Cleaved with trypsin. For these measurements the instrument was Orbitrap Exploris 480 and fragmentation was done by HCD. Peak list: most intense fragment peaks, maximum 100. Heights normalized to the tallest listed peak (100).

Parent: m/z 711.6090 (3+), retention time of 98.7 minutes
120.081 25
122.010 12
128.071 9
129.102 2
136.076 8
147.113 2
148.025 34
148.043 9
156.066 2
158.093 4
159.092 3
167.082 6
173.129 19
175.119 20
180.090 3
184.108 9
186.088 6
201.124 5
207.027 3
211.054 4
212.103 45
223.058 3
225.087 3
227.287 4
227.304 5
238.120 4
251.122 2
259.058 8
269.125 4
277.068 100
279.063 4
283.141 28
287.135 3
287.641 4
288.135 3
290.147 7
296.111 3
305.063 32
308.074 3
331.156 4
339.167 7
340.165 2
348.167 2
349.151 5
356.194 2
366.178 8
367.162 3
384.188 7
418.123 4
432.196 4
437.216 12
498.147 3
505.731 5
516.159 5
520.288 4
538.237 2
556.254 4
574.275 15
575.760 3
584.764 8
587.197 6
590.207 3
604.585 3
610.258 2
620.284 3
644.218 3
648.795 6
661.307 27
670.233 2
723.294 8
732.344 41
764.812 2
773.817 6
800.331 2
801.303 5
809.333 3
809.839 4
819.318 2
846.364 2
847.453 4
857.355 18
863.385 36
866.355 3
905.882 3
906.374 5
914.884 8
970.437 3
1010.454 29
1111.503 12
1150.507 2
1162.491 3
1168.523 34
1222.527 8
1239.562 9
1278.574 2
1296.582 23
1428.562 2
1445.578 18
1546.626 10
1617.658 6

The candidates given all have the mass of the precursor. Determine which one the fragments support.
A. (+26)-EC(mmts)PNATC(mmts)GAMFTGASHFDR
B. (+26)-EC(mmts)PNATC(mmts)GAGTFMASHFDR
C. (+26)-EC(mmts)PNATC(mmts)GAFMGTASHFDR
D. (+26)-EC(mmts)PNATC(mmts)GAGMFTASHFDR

Choice B, (+26)-EC(mmts)PNATC(mmts)GAGTFMASHFDR. b and y ions matched in the spectrum: 26 for A, 32 for B, 26 for C and 28 for D.

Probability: 90%
Annotated peaks: imm(F) = 120.081, a1 = 128.071, b1 = 156.066, y1-NH3 = 158.093, y1 = 175.119, int PN-CO = 184.108, int NA = 186.088, int C(mmts)G = 207.027, int PN = 212.103, int NAT-H2O = 269.125, a2 = 277.068, int PNA = 283.141, int NAT = 287.135, y4++ = 287.641, y2 = 290.147, b2 = 305.063, int TC(mmts)G = 308.074, y5++ = 331.156, int PNAT = 384.188, y7++ = 432.196, y3 = 437.216, b4-H2O = 498.147, y8++ = 505.731, b4 = 516.159, y9++ = 556.254, y4 = 574.275, y10-H2O++ = 575.760, y10++ = 584.764, b5 = 587.197, int PNATC(mmts)G = 590.207, y17+++ = 610.258, y11++ = 620.284, y12++ = 648.795, y5 = 661.307, b6-H2O = 670.233, y13++ = 723.294, y6 = 732.344, y14-H2O++ = 764.812, y14++ = 773.817, y15-H2O++ = 800.331, y15++ = 809.333, y15++ M+1 = 809.839, y7-NH3 = 846.364, y16-H2O++ = 857.355, y7 = 863.385, y16++ = 866.355, y17-H2O++ = 905.882, y17-NH3++ = 906.374, y17++ = 914.884, y8 = 1010.454, y9 = 1111.503, y10-H2O = 1150.507, y10 = 1168.523, y11-NH3 = 1222.527, y11 = 1239.562, y12-H2O = 1278.574, y12 = 1296.582, y13-NH3 = 1428.562, y13 = 1445.578, y14 = 1546.626, y15 = 1617.658